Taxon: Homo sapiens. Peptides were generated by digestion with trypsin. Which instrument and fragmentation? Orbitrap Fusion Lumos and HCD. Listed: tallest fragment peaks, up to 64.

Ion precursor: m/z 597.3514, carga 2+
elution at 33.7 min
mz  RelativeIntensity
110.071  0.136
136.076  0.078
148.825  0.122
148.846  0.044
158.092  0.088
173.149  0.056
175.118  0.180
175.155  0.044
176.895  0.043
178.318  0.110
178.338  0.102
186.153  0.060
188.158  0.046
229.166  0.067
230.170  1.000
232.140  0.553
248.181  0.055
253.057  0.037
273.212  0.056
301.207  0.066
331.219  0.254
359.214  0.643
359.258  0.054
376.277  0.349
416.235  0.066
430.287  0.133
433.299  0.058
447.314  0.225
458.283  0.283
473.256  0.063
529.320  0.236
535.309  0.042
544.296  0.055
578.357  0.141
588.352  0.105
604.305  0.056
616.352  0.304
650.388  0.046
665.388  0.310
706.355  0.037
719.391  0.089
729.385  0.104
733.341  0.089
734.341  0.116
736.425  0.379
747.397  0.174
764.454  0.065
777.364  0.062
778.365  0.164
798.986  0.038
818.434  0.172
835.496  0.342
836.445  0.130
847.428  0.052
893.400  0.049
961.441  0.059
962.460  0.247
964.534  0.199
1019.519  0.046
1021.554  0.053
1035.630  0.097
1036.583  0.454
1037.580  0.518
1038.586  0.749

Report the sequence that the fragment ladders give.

The neutral mass calculated from the precursor m/z 597.3514 and charge 2+ is 1192.688 Da.

y ions read from the C-terminal end; the starting point is water plus a proton (19.018):
y1 376.277: +357.259 = K(+229.16)
y2 447.314: +71.037 = A
y3 578.357: +131.043 = M
y4 665.388: +87.031 = S
y5 736.425: +71.037 = A
y6 835.496: +99.071 = V
From the last y ion up to MH+: 358.20 = E with the terminal +229.16

Start at 1.007 (a proton) and follow the b series from the N-terminus:
b1 359.214: +358.207 = E with the terminal +229.16
b2 458.283: +99.069 = V
b3 529.320: +71.037 = A
b4 616.352: +87.032 = S
b5 747.397: +131.045 = M
b6 818.434: +71.037 = A
Difference between MH+ less water and the last b ion: 357.25 = K(+229.16)

Match: (+229.16)-EVASMAK(+229.16), calculated mass 1192.689 Da.

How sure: near certain
Labelled peaks:
m/z 230.170: tag ion
m/z 331.219: a1
m/z 359.214: b1
m/z 376.277: y1
m/z 430.287: a2
m/z 447.314: y2
m/z 458.283: b2
m/z 529.320: b3
m/z 578.357: y3
m/z 588.352: precursor-18(2+)
m/z 616.352: b4
m/z 665.388: y4
m/z 729.385: b5-18
m/z 736.425: y5
m/z 747.397: b5
m/z 818.434: b6
m/z 835.496: y6